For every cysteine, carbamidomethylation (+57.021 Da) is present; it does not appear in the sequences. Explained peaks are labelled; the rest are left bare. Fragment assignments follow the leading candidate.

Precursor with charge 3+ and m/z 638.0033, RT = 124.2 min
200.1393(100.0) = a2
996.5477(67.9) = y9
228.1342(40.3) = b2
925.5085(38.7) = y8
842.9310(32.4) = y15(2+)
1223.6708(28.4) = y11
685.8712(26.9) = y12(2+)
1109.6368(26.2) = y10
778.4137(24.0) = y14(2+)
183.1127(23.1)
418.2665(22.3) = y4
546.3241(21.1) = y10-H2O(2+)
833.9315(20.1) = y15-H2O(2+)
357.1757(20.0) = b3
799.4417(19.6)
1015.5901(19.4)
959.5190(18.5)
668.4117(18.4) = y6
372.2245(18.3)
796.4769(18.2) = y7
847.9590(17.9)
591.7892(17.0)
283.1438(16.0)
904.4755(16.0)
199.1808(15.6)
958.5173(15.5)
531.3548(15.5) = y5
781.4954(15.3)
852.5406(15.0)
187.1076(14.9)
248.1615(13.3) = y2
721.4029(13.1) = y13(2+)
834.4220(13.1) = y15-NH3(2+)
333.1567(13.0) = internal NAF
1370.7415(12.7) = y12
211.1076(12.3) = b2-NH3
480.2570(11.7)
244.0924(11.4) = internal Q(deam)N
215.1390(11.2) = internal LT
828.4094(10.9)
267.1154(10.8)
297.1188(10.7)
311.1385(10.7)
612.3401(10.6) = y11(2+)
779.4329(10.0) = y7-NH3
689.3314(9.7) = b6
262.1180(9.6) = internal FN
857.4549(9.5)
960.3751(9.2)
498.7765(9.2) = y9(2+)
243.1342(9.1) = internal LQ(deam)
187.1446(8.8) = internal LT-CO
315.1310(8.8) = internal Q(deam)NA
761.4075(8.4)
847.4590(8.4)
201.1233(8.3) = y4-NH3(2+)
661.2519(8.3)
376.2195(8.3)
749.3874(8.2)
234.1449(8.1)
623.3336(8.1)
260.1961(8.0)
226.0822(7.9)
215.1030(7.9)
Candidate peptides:
1) NLQ(deam)NAFNLAEQHLGLTK (prob. 98%)
Modified residues: deamidation on Q3; Elemental formula: C84H134N24O27; Calculated mass: 1910.9850 Da; Intensity explained: 64%; Protein's organism: Homo sapiens; Observed mass: 1910.988 Da

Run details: The analysed material came from Homo sapiens. Conditions of this sample: run type: fraction series; material: cell lysate tryptic digest; method: 2D SCX-RP UHPLC-MS/MS, long gradients; fraction: SCX 100 mM salt step. Fragmentation technique: HCD.